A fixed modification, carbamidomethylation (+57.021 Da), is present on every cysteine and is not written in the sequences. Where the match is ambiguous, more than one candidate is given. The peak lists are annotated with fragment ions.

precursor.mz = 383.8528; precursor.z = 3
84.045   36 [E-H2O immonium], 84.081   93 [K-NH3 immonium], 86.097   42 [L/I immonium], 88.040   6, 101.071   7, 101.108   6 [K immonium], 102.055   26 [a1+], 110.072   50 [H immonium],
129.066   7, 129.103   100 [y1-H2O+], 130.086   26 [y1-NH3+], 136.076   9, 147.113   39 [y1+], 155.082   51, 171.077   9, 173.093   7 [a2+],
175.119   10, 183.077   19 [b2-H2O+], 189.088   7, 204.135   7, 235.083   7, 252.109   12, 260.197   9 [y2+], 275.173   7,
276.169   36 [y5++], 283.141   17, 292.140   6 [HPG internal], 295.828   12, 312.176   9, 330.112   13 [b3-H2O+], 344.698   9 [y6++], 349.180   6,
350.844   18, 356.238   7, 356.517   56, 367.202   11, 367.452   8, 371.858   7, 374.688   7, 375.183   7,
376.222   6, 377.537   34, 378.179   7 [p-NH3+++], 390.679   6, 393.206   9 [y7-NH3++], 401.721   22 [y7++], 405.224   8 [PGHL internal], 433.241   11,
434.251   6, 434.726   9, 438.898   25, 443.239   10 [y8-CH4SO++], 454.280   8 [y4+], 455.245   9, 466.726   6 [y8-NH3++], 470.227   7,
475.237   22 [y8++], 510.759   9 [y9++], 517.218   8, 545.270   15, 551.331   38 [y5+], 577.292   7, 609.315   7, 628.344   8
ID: EAM[Oxidation]NHPGHLK
Reliability: 0.99
Elemental formula: C48H76N16O15S
Calculated monoisotopic mass: 1148.5397 Da
Protein match: Dihydrofolate reductase (DHFR, P00374)
Location: 124-133
Precursor neutral mass: 1148.537 Da
Residues whose order the peaks leave open: G7-H8

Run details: Source organism: Homo sapiens. Recorded for this sample: material: glioblastoma cell line cells. Fragmentation type: HCD.